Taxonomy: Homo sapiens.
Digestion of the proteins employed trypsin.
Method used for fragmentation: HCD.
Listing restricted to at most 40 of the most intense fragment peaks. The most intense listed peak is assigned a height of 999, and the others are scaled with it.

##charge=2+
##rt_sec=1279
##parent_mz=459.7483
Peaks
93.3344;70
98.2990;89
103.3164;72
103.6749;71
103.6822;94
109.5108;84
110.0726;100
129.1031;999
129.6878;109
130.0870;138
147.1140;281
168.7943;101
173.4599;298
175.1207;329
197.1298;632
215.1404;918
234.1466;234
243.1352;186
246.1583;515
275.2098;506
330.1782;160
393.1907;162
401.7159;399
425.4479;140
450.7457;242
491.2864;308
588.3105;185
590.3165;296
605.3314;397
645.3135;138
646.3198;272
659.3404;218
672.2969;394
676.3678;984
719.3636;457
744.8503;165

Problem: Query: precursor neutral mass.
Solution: Evaluating 2 × (m/z − 1.00728) gives 917.482 Da.

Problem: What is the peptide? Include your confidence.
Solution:
#1 ELANTDKK 99%

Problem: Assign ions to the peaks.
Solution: 129.1031 [y1-18] | 676.3678 [y6] | 215.1404 [a2] | 275.2098 [y2] | 605.3314 [y5] | 491.2864 [y4] | 147.1140 [y1] | 450.7457 [p-18^2] | 659.3404 [y6-17] | 243.1352 [b2] | 330.1782 [y6-17^2] | 130.0870 [y1-17]

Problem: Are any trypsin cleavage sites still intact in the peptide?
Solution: The count is 1, after K7.

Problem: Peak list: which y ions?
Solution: y1, y2, y4, y5 and y6.

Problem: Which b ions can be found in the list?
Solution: b2.

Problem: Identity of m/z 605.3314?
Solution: mz=605.3314; ion=y5; description=the last 5 residues (NTDKK), charge 1+